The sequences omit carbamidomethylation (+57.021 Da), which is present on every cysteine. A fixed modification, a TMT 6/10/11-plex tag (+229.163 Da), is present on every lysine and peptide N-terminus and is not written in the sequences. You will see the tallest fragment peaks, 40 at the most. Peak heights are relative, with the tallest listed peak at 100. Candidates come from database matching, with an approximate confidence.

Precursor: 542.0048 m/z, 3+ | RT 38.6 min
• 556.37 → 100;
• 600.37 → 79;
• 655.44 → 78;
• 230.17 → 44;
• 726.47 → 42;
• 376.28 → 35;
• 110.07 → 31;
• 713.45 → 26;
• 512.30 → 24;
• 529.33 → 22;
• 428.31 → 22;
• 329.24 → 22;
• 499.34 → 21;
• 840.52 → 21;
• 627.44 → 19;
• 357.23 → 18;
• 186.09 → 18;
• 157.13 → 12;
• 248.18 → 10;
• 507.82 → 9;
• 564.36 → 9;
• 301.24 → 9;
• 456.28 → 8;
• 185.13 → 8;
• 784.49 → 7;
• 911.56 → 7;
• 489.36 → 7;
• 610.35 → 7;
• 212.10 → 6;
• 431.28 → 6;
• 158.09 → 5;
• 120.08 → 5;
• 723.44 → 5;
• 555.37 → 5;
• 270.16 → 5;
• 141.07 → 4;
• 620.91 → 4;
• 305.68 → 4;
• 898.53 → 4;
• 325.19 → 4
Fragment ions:
376.28: y1 +K
529.33: y2 +H[Oxidation]
600.37: y3 +A
713.45: y4 +L
357.23: y4^2
784.49: y5 +A
898.53: y6 +N
329.24: b1 +V
428.31: b2 +V
499.34: b3 +A
556.37: b4 +G
655.44: b5 +V
726.47: b6 +A
840.52: b7 +N
911.56: b8 +A
512.30: y2-NH3
301.24: a1
627.44: a5
157.13: internal AL-CO
158.09: internal AN-CO
185.13: internal AL
186.09: internal AN
110.07: immonium H
230.17: tag ion
Putative IDs:
#1 VVAGVANALAH[Oxidation]K	strong, 90%
PTMs: oxidation on H11
Error: +3.2 ppm
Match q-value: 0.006
Residues whose order the peaks leave open: none

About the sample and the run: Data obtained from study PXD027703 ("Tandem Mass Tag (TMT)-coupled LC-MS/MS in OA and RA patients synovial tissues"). The origin of the sample is Homo sapiens. Sample details: run type: fraction series; material: synovial tissue; mixed groups: rheumatoid arthritis pools and osteoarthritis pools; extract: high pH reversed-phase peptide fraction. The peptides result from digestion with trypsin. MS2 spectra: HCD, acquired on Q Exactive.